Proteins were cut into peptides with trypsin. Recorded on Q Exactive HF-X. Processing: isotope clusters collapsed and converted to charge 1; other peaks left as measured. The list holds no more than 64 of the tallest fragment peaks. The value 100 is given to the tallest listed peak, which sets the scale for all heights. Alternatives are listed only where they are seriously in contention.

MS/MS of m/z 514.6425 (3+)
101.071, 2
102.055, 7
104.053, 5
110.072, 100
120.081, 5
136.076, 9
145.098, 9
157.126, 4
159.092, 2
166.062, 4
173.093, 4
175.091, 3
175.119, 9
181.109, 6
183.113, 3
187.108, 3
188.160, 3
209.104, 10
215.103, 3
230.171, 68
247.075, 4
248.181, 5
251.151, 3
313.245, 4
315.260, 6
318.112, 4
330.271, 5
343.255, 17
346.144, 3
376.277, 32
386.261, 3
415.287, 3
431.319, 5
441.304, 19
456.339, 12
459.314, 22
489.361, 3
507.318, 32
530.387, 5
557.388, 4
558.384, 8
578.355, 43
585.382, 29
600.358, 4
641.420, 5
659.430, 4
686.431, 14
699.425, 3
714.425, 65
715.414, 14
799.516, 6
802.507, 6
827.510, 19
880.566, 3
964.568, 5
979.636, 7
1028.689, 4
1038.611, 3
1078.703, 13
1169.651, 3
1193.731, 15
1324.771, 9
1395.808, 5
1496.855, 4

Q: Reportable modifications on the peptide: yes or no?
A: Yes, the following: a TMT 6/10/11-plex tag on the N-terminus and a TMT 6/10/11-plex tag on K9.

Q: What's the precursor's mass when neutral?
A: 1540.906 Da = 3 × (m/z − 1.00728).

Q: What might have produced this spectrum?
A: [TMT6plex]-LLEEIHAMK[TMT6plex], 99%

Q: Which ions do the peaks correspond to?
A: {"Imm-H": 110.072, "cleaved tag": 230.171, "b4+": 714.425, "y3+": 578.355, "y1+": 376.277, "y2+": 507.318, "b3+": 585.382, "b5+": 827.510, "b1+": 343.255, "y4+": 715.414, "a4+": 686.431, "b2+": 456.339, "internal-HA": 209.104, "Imm-E": 102.055, "a5+": 799.516, "a1+": 315.260, "internal-HA-CO": 181.109, "Imm-M": 104.053, "b6+": 964.568, "a3+": 557.388, "internal-IH": 251.151}